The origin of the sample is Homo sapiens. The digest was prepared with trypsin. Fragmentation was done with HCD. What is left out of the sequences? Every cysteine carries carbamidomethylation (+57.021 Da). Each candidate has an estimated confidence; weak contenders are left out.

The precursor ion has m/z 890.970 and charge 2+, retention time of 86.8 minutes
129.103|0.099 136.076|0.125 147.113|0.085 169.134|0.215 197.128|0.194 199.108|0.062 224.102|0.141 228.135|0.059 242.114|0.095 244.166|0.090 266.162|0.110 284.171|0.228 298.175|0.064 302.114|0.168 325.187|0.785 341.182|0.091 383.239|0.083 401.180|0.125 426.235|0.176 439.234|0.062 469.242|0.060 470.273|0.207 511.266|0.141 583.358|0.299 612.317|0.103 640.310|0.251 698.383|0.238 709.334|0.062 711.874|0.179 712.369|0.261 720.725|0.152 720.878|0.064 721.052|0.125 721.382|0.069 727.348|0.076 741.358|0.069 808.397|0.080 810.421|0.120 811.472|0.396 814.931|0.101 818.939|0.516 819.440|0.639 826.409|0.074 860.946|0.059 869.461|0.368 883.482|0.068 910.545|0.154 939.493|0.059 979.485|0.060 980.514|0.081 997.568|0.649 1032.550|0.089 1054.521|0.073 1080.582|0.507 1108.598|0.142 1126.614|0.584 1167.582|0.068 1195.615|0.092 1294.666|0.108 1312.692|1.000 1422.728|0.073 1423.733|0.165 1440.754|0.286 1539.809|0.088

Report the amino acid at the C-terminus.
Lysine [K].

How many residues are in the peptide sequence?
Peptide length = 15 residues.

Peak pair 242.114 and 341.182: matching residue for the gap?
A difference of 99.068 is observed; it matches valine (V), residue mass 99.068.

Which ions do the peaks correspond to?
{"y11": 1312.692, "internal-PVQ": 325.187, "y9": 997.568, "y14++ M+1": 819.440, "y10": 1126.614, "y14++": 818.939, "y7": 811.472, "y5": 583.358, "y12": 1440.754, "y12-NH3++": 712.369, "internal-PVQWE": 640.310, "y6": 698.383, "y2": 284.171, "internal-PV-CO": 169.134, "y4": 470.273, "internal-PV": 197.128, "y12-H2O++": 711.874, "y12-NH3": 1423.733, "y8": 910.545, "y10-H2O": 1108.598, "internal-PVQW": 511.266, "b2-H2O": 224.102, "y14-NH3++": 810.421, "y2-H2O": 266.162, "y1-H2O": 129.103, "b2": 242.114, "b3": 341.182, "y13": 1539.809, "y1": 147.113, "y3": 383.239, "y12-H2O": 1422.728, "y12++ M+1": 721.382, "y12++": 720.878, "b4": 469.242, "internal-VQ": 228.135}

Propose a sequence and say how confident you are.
(carb)-TPVQWESVLDLSVHK, 99%